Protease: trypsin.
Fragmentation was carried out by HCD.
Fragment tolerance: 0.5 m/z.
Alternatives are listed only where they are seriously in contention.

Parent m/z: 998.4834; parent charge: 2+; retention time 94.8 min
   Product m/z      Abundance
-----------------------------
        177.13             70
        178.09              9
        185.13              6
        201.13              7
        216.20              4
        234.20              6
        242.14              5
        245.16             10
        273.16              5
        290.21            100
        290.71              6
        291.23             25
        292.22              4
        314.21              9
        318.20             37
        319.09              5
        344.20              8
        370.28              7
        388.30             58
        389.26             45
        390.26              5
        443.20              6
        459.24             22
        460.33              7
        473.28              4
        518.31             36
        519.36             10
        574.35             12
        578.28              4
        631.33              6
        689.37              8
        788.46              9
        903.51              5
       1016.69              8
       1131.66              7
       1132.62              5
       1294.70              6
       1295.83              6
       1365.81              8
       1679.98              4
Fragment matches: 177.13 = a1, 216.20 = y2-18, 234.20 = y2, 273.16 = y3-18, 290.21 = a2, 291.23 = y3, 318.20 = b2, 370.28 = y4-18, 388.30 = y4, 443.20 = y9-18^2+, 459.24 = y5, 460.33 = y5 iso1, 518.31 = b4, 519.36 = b4 iso1, 574.35 = y6, 631.33 = b5, 689.37 = y7, 788.46 = y8, 903.51 = y9, 1016.69 = y10, 1131.66 = y11, 1132.62 = y11 iso1, 1294.70 = y12, 1295.83 = y12 iso1, 1365.81 = y13
Possible sequences: {"(cam)-FLAELAYDLDVDDAPGSK": 0.75}